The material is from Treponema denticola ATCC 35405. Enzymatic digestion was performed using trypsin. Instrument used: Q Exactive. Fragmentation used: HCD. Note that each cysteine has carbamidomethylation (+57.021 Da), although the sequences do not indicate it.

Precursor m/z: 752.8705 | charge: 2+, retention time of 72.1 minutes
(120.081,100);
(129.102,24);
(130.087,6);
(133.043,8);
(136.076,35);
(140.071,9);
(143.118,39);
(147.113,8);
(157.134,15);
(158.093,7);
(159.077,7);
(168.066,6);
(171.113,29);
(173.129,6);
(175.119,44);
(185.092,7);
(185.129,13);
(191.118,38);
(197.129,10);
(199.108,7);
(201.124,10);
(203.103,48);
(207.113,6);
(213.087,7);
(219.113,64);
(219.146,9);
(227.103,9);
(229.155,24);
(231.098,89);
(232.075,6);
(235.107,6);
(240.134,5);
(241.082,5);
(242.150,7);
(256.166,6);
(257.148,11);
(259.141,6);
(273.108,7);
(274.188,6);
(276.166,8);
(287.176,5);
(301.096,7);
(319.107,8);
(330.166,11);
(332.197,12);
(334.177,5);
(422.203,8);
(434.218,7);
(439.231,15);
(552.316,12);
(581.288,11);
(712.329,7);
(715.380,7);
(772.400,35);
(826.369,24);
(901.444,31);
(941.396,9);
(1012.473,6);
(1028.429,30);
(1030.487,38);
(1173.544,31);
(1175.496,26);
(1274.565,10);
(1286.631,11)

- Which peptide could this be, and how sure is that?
  FALE[+14.0157]EEGYIYTR
Probability correct: 90%

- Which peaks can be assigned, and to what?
  120.081 = imm. F | 219.113 = b2 | 175.119 = y1 | 1030.487 = y8 | 191.118 = a2 | 136.076 = imm. Y | 772.400 = y6 | 901.444 = y7 | 1173.544 = y9 | 229.155 = int. LE[+14.0157]-CO | 439.231 = y3 | 157.134 = int. AL-CO | 185.129 = int. AL | 552.316 = y4 | 332.197 = b3 | 257.148 = int. LE[+14.0157] | 1286.631 = y10 | 422.203 = y3-NH3 | 276.166 = y2 | 158.093 = y1-NH3 | 715.380 = y5 | 273.108 = int. E[+14.0157]E | 1012.473 = y8-H2O | 259.141 = y2-NH3 | 334.177 = int. GYI

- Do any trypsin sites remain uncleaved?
  None were missed.

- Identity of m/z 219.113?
  What appears at m/z 219.113 is b2, namely the first 2 residues (FA), charge 1+.